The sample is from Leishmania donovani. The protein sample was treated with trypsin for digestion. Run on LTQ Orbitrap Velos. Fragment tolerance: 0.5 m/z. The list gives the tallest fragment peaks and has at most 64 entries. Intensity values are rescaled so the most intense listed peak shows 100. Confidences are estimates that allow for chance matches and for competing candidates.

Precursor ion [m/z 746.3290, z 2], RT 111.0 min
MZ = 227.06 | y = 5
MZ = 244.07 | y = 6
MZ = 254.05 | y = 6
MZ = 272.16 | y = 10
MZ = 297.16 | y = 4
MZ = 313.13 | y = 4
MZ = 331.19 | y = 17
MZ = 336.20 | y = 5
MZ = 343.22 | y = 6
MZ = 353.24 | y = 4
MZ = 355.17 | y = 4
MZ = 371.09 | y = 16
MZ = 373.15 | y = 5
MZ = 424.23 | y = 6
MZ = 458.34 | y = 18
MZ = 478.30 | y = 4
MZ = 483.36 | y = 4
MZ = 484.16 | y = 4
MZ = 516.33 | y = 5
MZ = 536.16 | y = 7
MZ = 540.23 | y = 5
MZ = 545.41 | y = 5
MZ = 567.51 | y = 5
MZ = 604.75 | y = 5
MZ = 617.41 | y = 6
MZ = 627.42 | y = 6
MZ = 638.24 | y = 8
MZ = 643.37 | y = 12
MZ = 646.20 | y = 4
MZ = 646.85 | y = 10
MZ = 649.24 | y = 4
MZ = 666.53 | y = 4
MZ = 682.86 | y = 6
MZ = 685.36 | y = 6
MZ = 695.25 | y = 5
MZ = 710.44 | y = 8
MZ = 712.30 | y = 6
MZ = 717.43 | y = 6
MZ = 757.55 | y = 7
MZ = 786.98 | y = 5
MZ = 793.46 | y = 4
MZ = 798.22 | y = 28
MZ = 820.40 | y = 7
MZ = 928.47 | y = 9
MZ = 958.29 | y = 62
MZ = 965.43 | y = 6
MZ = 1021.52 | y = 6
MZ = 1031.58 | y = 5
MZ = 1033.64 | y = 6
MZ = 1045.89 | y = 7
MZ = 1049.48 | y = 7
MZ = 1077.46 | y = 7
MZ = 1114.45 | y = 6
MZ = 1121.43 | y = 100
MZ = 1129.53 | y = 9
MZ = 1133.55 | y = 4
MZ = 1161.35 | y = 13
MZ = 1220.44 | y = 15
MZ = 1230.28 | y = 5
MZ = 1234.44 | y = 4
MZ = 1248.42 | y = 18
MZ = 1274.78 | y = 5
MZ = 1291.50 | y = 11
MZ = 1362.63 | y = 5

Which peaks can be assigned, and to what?
1121.43 = y_8, 958.29 = y_7, 798.22 = y_6, 1248.42 = b_10, 331.19 = y_3, 371.09 = b_4, 1220.44 = y_9, 1161.35 = b_9, 1291.50 = y_10, 272.16 = b_3, 638.24 = y_5, 343.22 = a_4, 254.05 = b_3-H2O, 516.33 = b_5-H2O, 227.06 = y_2-NH3, 478.30 = y_4, 353.24 = b_4-H2O, 313.13 = y_3-H2O, 646.20 = y_10 2+

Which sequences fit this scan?
SLAVYC(+57.02)C(+57.02)C(+57.02)FSPK [very high, 99%]

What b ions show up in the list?
b3, b4, b9 and b10.

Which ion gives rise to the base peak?
The peak at m/z 1121.43 belongs to y_8, i.e. the last 8 residues (YCCCFSPK), charge 1+.